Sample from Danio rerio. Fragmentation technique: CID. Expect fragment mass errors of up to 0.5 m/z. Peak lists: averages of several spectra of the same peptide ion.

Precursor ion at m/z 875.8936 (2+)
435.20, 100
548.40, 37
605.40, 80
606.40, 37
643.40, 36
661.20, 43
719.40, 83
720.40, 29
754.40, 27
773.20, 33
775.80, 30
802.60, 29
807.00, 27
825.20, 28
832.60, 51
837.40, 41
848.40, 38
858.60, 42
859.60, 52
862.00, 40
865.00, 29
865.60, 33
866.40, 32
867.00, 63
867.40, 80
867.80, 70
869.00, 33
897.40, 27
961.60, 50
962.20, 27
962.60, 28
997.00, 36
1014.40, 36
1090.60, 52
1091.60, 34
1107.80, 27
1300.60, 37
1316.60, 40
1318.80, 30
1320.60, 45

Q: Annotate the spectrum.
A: 435.20 = y3 | 548.40 = y4 | 605.40 = y5 | 719.40 = y6 | 832.60 = y7 | 961.60 = y8 | 1090.60 = y9 | 1320.60 = y11 | 1316.60 = b12 | 643.40 = b6-H2O | 661.20 = b6 or y11²⁺ | 867.00 = p-H2O²⁺ | 606.40 = y5 M+1 | 720.40 = y6 M+1 | 1091.60 = y9 M+1

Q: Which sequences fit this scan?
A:
  SDDITEEELNGLMER	99%

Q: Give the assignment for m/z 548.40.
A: The signal at m/z 548.40 corresponds to y4, namely the last 4 residues (LMER), charge 1+.

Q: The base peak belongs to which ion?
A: The peak at m/z 435.20 comes from y3, that is, the last 3 residues (MER), charge 1+.